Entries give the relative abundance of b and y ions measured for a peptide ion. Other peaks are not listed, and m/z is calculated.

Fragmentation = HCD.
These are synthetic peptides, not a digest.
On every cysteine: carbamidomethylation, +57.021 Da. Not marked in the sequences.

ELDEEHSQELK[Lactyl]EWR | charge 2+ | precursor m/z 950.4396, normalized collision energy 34
```text
175.119 442 <y1>
358.161 71 <b3>
361.198 374 <y2>
490.241 184 <y3>
642.820 209 <y9++>
690.357 237 <y4>
753.305 62 <b6>
803.441 260 <y5>
829.376 110 <y12++>
932.484 243 <y6>
1060.542 402 <y7>
1097.438 131 <b9>
1147.574 999 <y8>
1210.522 72 <b10>
1284.633 466 <y9>
1413.676 106 <y10>
1542.718 83 <y11>
1657.745 68 <y12>
```

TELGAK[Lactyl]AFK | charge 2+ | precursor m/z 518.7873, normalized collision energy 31
```text
147.113 256 <y1>
231.098 999 <b2>
294.181 208 <y2>
318.689 25 <y5++>
347.200 48 <y6++>
365.218 197 <y3>
372.200 35 <b7++>
565.334 109 <y4>
636.372 120 <y5>
672.356 58 <b6>
693.393 779 <y6>
806.477 666 <y7>
935.520 26 <y8>
```

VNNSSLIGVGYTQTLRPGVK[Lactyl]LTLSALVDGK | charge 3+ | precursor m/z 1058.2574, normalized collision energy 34
```text
147.113 205 <y1>
204.134 800 <y2>
214.119 520 <b2>
319.161 849 <y3>
328.162 263 <b3>
415.194 142 <b4>
418.230 565 <y4>
452.261 38 <y9++>
502.226 61 <b5>
531.314 316 <y5>
602.351 229 <y6>
615.310 112 <b6>
689.383 332 <y7>
728.394 69 <b7>
802.467 104 <y8>
813.483 81 <y15++>
870.025 65 <y16++>
903.515 163 <y9>
1016.599 52 <y10>
1035.102 172 <y19++>
1116.634 137 <y20++>
1145.144 651 <y21++>
1194.678 200 <y22++>
1216.715 42 <y11>
1223.189 999 <y23++>
1279.731 340 <y24++>
1336.273 107 <y25++>
1379.789 50 <y26++>
1423.305 54 <y27++>
1469.857 168 <y14>
1625.958 78 <y15>
```

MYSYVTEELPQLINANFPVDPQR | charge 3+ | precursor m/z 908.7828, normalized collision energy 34
```text
175.119 346 <y1>
295.111 115 <b2>
356.193 64 <y6++>
382.143 67 <b3>
400.230 999 <y3>
515.257 70 <y4>
711.378 446 <y6>
858.447 149 <y7>
972.490 159 <y8>
1043.527 113 <y9>
1116.492 62 <b9>
1157.570 263 <y10>
1270.654 97 <y11>
```

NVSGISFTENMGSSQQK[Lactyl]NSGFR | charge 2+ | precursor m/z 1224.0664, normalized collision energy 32
```text
175.119 258 <y1>
214.119 319 <b2>
301.151 62 <b3>
322.187 52 <y2>
358.172 240 <b4>
379.209 27 <y3>
466.241 264 <y4>
471.256 275 <b5>
558.288 194 <b6>
580.284 411 <y5>
705.357 174 <b7>
780.400 400 <y6>
806.404 32 <b8>
908.458 179 <y7>
935.447 17 <b9>
945.426 26 <y16++>
1036.517 262 <y8>
1045.484 21 <y18++>
1049.490 15 <b10>
1117.511 18 <y20++>
1123.549 194 <y9>
1167.045 29 <y21++>
1210.581 105 <y10>
1237.552 28 <b12>
1267.603 999 <y11>
1398.643 232 <y12>
1512.686 278 <y13>
1641.729 91 <y14>
1742.776 100 <y15>
1976.877 71 <y17>
```

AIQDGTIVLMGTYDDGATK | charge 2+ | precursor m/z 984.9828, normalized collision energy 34
```text
147.113 280 <y1>
185.128 345 <b2>
248.160 397 <y2>
313.187 224 <b3>
319.198 148 <y3>
376.219 999 <y4>
428.214 108 <b4>
491.246 640 <y5>
586.283 184 <b6>
606.273 436 <y6>
699.367 40 <b7>
769.336 371 <y7>
798.436 37 <b8>
870.384 190 <y8>
927.405 738 <y9>
1058.446 667 <y10>
1171.530 590 <y11>
1270.598 418 <y12>
1383.682 96 <y13>
1484.730 38 <y14>
1541.752 41 <y15>
```

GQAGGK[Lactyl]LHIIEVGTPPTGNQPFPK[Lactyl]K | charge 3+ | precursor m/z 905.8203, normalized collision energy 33
```text
147.113 63 <y1>
186.087 180 <b2>
257.124 29 <b3>
314.146 16 <b4>
347.229 85 <y2>
444.282 606 <y3>
588.822 32 <b11++>
591.350 30 <y4>
593.317 130 <y10++>
641.843 999 <y11++>
684.367 31 <b7>
688.403 260 <y5>
821.426 146 <b8>
930.504 30 <y7>
934.510 195 <b9>
987.526 66 <y8>
1047.595 133 <b10>
1088.573 64 <y9>
1136.590 45 <b22++>
1176.637 167 <b11>
1185.626 326 <y10>
1275.706 135 <b12>
1282.679 453 <y11>
1332.727 62 <b13>
1433.775 155 <b14>
1440.748 52 <y13>
```

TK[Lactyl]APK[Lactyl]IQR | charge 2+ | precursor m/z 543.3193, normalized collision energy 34
```text
175.119 130 <y1>
302.171 354 <b2>
303.178 71 <y2>
357.219 159 <y5++>
373.208 207 <b3>
392.737 25 <y6++>
416.262 36 <y3>
492.795 17 <y7++>
616.378 43 <y4>
713.430 872 <y5>
784.468 999 <y6>
984.584 35 <y7>
```